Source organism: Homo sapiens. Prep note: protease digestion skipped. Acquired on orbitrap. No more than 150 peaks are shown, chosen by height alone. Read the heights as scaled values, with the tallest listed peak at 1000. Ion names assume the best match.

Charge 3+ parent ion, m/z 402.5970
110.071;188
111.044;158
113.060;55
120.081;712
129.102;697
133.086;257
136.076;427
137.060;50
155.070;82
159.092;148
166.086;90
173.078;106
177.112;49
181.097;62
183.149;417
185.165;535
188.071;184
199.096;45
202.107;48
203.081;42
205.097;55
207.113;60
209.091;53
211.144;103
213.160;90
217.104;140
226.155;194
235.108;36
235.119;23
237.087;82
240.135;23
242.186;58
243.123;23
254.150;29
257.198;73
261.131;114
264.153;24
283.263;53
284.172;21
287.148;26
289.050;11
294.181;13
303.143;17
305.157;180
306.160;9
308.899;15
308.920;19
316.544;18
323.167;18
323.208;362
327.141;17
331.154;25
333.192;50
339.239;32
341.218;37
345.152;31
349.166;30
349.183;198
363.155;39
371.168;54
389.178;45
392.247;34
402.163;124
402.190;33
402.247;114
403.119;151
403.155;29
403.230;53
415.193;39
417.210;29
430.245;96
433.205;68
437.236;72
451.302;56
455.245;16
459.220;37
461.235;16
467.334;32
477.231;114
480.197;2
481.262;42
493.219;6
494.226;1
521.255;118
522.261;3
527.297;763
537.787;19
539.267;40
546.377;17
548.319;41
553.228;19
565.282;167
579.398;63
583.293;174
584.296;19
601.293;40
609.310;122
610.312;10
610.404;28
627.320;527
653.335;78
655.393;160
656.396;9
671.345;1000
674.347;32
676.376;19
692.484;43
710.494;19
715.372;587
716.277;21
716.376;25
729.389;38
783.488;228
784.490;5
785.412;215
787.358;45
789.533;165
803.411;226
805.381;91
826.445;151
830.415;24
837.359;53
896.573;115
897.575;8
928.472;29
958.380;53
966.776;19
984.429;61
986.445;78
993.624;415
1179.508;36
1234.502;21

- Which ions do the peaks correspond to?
  205.097: y1+ +W, 333.192: y2+ +K, 430.245: y3+ +P, 527.297: y4+ +P, 264.153: y4++, 655.393: y5+ +K, 783.488: y6+ +K, 392.247: y6++, 896.573: y7+ +L, 993.624: y8+ +P, 213.160: b2+ +VL, 207.113: y3-NH3++, 185.165: a2+, 323.208: int. KPP, 339.239: int. PLK, 451.302: int. KKPP, 467.334: int. PLKK, 159.092: immonium W, 656.396: y5+ iso1, 784.490: y6+ iso1, 897.575: y7+ iso1

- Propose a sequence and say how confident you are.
  1) VLPLKKPPKW (99%)

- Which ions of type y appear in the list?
  y1, y2, y3, y4, y5, y6, y7 and y8.